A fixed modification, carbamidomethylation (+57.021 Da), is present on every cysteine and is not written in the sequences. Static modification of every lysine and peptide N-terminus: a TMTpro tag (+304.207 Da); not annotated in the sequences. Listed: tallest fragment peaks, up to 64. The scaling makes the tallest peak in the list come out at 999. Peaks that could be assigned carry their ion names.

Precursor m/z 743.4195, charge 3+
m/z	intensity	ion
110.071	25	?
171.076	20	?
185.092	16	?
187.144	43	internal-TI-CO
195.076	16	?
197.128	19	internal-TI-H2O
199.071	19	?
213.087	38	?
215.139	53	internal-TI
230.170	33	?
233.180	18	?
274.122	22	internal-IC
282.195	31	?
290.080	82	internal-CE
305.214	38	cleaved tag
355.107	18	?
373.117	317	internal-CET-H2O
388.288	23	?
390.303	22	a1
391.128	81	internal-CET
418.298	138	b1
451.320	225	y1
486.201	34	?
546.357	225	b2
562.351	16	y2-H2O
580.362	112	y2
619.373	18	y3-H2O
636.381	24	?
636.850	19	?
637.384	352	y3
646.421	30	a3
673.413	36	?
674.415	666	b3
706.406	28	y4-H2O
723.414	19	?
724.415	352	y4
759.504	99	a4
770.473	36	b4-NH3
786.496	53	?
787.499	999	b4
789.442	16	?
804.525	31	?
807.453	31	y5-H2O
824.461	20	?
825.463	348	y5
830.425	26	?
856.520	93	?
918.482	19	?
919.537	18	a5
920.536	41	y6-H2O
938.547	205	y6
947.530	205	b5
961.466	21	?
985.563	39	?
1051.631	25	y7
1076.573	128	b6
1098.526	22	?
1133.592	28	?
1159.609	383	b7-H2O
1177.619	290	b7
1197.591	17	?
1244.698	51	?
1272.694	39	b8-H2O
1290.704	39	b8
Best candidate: IQQICETILTSGEK (confidence 99%)
Modified residues: only the fixed ones
Calculated mass: 2227.2379 Da
Error: -0.6 ppm
Explained intensity: 87%
Cleavages seen: 13 of 13
Species: Rattus norvegicus
Neutral mass: 2227.237 Da
Order not shown by the fragments: none

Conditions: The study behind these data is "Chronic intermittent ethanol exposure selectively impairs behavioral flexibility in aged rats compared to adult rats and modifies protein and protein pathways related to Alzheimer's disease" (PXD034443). Taxon: Rattus norvegicus. Conditions of this sample: material: hippocampus; time: young adult (8 weeks old at start); tmt mix: ethanol gavage and water gavage rats; fraction: 8. Digested with trypsin. These spectra were measured on Q Exactive HF.